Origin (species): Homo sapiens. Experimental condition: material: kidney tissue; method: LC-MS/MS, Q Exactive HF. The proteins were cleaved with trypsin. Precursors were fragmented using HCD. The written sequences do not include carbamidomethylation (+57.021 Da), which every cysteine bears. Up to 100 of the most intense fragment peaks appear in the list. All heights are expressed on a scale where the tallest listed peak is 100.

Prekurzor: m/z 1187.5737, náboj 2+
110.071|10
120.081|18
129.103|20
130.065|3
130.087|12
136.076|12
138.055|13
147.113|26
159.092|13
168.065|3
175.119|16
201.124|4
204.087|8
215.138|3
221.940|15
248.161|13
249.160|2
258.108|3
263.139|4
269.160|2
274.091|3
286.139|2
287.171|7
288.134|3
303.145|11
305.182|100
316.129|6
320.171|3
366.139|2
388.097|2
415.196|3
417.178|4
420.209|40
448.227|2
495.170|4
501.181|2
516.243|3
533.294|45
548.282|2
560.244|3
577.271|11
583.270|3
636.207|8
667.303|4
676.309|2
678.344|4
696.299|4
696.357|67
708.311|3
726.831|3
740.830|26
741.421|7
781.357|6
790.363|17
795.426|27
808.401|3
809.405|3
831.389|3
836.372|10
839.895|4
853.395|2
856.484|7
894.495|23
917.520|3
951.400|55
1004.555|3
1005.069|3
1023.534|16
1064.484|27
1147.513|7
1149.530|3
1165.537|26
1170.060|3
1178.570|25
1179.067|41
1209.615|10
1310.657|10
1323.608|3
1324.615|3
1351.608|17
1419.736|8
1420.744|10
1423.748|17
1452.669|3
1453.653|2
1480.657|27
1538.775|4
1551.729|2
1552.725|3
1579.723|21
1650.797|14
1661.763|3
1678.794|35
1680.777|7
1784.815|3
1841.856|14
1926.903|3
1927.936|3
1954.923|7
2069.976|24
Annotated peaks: 305.182: y(3) | 696.357: y(6) | 951.400: b(7) | 533.294: y(5) | 1179.067: prec-NH3^2 | 420.209: y(4) | 1678.794: b(13) | 795.426: y(7) | 1480.657: b(11) | 1064.484: b(8) | 740.830: b(11)^2 | 1165.537: b(9) | 147.113: y(1) | 1178.570: prec-H2O^2 | 2069.976: b(16) | 894.495: y(8) | 1579.723: b(12) | 129.103: y(1)-H2O | 790.363: b(12)^2 | 1351.608: b(10) | 1423.748: y(12) | 1023.534: y(9) | 1841.856: b(14) | 1650.797: a(13) | 159.092: Imm-W | 248.161: y(2) | 130.087: y(1)-NH3 | 136.076: Imm-Y | 577.271: b(4) | 303.145: b(2)-NH3 | 1310.657: y(11) | 1209.615: y(10) | 836.372: b(6) | 1954.923: b(15) | 287.171: y(3)-H2O | 1147.513: b(9)-H2O | 781.357: b(12)-H2O^2 | 316.129: WE internal | 667.303: b(10)-H2O^2 | 678.344: y(6)-H2O | 839.895: b(13)^2 | 263.139: VY internal | 417.178: TWE internal | 1538.775: y(13) | 1324.615: a(10)+i | 215.138: IT internal | 708.311: b(5) | 320.171: b(2) | 1323.608: a(10) | 831.389: b(13)-NH3^2 | 1552.725: a(12)+i | 560.244: b(4)-NH3 | 1661.763: b(13)-NH3 | 583.270: b(9)^2 | 258.108: QE internal | 516.243: DITW internal | 1926.903: y(16) | 288.134: TW internal | 415.196: WEV internal | 286.139: LDG internal | 676.309: b(10)^2 | 1551.729: a(12) | 448.227: b(3)
Shortlist:
1. YRQEMQDITWEVVYLDGTK, probability 99%
Modified residues: none; Elemental formula: C106H160N26O34S; Calculated monoisotopic mass: 2373.1311 Da; Precursor mass error: +0.7 ppm; Intensity explained: 83%; Cleavages seen: 17 of 18; Source protein: Nicotinamide riboside kinase 1 (NMRK1, Q9NWW6); Organism: Homo sapiens; Residues whose order the peaks leave open: Y1-R2